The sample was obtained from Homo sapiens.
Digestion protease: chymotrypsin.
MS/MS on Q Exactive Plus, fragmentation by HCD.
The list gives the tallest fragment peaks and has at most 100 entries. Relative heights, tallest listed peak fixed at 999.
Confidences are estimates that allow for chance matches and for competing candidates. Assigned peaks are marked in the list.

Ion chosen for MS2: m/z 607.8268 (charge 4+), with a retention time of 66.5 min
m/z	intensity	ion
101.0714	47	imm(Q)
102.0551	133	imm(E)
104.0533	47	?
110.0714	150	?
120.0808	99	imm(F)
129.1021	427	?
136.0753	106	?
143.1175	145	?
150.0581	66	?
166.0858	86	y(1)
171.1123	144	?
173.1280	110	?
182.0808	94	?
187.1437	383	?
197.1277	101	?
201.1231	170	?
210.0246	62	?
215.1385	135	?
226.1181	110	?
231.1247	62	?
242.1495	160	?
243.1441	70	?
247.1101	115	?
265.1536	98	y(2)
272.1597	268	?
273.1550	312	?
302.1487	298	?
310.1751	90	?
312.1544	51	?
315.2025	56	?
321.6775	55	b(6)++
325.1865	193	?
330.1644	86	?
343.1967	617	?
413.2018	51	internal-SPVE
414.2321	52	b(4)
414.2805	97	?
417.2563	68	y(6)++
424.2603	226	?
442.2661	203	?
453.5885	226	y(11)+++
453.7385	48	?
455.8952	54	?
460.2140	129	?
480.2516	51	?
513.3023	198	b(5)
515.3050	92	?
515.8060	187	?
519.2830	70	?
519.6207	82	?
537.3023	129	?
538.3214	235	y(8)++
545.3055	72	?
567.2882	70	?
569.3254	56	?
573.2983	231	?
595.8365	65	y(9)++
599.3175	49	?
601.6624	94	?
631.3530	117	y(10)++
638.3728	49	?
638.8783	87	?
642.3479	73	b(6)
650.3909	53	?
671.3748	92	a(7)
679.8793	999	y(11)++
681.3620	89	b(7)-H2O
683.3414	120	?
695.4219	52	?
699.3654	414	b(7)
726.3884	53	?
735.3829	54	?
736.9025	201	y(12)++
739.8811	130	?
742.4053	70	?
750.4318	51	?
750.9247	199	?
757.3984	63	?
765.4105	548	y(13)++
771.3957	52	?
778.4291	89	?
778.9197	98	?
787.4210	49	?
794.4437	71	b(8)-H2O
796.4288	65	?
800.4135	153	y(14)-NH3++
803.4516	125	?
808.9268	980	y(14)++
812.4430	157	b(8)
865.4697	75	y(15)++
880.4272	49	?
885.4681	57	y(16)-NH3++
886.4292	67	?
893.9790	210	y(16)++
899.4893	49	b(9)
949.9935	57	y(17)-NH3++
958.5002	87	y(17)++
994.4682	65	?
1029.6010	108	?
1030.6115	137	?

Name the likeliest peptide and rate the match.
KTSPVEGLSGNPADLEKRRQVF
Match confidence: 99%